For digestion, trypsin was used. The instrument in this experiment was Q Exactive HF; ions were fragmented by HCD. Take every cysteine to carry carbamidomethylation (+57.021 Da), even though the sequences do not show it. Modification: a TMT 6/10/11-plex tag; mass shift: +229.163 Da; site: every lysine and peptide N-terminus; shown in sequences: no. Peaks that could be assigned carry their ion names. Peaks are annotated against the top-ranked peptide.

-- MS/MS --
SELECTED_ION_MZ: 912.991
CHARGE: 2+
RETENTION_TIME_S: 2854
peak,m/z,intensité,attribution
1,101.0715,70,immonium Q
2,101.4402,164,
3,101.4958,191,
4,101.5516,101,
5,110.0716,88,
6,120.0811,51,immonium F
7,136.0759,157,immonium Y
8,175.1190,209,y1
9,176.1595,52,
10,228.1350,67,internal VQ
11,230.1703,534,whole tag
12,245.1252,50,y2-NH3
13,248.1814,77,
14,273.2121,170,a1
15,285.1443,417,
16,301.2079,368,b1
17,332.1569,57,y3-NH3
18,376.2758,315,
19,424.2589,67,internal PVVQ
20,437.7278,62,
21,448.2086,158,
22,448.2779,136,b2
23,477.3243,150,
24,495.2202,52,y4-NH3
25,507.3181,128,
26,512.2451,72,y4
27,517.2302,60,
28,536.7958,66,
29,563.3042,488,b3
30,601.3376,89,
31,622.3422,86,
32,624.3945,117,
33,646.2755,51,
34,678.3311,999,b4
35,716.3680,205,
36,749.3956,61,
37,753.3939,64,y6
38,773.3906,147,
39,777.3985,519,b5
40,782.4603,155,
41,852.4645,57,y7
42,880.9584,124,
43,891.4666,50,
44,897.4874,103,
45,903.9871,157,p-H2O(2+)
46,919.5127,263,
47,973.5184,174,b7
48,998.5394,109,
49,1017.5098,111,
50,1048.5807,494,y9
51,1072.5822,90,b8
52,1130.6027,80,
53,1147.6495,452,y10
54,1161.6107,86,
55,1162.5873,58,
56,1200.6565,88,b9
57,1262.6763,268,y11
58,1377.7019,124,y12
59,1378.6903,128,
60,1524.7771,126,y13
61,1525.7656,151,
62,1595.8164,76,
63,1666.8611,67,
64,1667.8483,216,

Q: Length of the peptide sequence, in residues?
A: 14 amino acid residues.

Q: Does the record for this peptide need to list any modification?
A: No.

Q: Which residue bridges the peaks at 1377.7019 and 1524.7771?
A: The gap comes to 147.0752. The residue that fits is phenylalanine (F), residue mass 147.0684.

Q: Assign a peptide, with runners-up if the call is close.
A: AFDDVPVVQIYSSR
Assignment confidence: 99%

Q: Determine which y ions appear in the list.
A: y1, y4, y6, y7, y9, y10, y11, y12 and y13.

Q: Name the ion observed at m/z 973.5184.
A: The signal at m/z 973.5184 is annotated b7: the first 7 residues (AFDDVPV), charge 1+.

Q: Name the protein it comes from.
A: Cytoplasmic linker associated protein 1 (Clasp1, F1LNQ9), residues 305 to 318.